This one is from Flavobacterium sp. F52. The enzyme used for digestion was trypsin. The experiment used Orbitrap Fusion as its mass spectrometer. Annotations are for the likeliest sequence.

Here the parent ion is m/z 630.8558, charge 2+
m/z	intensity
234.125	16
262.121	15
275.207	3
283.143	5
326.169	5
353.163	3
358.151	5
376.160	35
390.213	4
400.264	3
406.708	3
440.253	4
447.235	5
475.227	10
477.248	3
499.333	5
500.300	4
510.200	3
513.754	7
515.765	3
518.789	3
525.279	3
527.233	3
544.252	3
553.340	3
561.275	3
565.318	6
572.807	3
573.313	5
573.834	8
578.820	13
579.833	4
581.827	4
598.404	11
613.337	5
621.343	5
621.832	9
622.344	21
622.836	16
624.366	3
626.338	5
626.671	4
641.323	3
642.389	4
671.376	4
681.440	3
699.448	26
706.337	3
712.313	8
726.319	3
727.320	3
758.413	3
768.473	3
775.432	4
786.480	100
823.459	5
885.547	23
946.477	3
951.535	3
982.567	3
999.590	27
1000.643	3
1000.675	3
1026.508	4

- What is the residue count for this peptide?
  11 amino acid residues.

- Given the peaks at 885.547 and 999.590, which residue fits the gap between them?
  The residue mass of asparagine (N) is 114.043, which matches the gap of 114.043.

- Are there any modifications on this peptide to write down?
  No, none.

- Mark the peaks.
  400.264 → y3
499.333 → y4
598.404 → y5
699.448 → y6
786.480 → y7
885.547 → y8
999.590 → y9
500.300 → y9++
573.834 → y10++
262.121 → b2
376.160 → b3
475.227 → b4
681.440 → y6-H2O
768.473 → y7-H2O
982.567 → y9-NH3
565.318 → y10-NH3++
358.151 → b3-H2O
544.252 → b5-H2O
234.125 → a2
447.235 → a4
622.344 → precursor-NH3++

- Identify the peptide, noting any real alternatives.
  NFNVSTVVRPK
Probability: 0.99

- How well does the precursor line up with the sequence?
  Expected m/z 630.8566; deviation -1.2 ppm.

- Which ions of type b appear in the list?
  b2, b3 and b4.

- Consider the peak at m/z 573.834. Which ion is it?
  Peak m/z 573.834 -> y10++: the last 10 residues (FNVSTVVRPK), charge 2+.

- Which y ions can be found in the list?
  y3, y4, y5, y6, y7, y8, y9 and y10.